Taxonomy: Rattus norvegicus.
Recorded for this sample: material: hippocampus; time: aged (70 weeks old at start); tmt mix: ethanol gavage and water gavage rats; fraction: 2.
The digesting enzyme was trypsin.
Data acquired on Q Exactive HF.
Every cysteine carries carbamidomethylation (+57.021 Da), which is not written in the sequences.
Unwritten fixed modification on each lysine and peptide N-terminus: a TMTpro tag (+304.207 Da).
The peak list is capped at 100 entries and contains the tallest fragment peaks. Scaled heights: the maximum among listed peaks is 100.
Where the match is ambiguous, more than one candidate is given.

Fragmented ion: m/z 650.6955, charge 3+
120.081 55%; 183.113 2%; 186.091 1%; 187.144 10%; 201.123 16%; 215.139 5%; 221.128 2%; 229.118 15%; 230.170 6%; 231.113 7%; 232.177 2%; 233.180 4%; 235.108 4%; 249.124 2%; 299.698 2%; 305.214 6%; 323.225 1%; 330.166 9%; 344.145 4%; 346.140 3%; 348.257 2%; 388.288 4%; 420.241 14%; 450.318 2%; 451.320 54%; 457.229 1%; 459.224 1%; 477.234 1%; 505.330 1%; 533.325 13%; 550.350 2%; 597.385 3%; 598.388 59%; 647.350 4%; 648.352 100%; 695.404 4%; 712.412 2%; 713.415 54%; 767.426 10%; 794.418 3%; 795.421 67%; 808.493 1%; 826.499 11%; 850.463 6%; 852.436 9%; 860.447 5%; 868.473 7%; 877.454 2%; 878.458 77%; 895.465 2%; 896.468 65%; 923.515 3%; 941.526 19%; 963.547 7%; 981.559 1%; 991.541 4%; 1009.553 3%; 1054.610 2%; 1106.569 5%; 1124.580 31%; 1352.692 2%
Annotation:
* 451.320 = y(1) +K
* 598.388 = y(2) +F
* 299.698 = y(2) 2+
* 713.415 = y(3) +D
* 826.499 = y(4) +L
* 941.526 = y(5) +D
* 1054.610 = y(6) +I
* 420.241 = b(1) +D
* 533.325 = b(2) +L
* 648.352 = b(3) +D
* 795.421 = b(4) +F
* 896.468 = b(5) +T
* 1009.553 = b(6) +I
* 1124.580 = b(7) +D
* 1352.692 = b(9) +LD
* 695.404 = y(3)-H2O
* 808.493 = y(4)-H2O
* 923.515 = y(5)-H2O
* 878.458 = b(5)-H2O
* 991.541 = b(6)-H2O
* 1106.569 = b(7)-H2O
* 505.330 = a(2)
* 767.426 = a(4)
* 868.473 = a(5)
* 981.559 = a(6)
* 187.144 = int TI-CO
* 201.123 = int LD-CO
* 215.139 = int TI
* 221.128 = int FT-CO
* 229.118 = int LD
* 231.113 = int FT-H2O
* 249.124 = int FT
* 330.166 = int TID
* 344.145 = int DLD
* 457.229 = int IDLD
* 477.234 = int LDFT
* 120.081 = imm(F)
* 305.214 = cleaved tag
Candidate: DLDFTIDLDFK
Estimated probability: 99%
Runners-up: none in contention
Formula: C78[13C]14H142N14[15N]4O27
Calculated monoisotopic mass: 1949.0643 Da
Mass error: +0.2 ppm
Explained intensity: 91%
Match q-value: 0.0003
Measured neutral mass: 1949.065 Da
Residues whose order the peaks leave open: none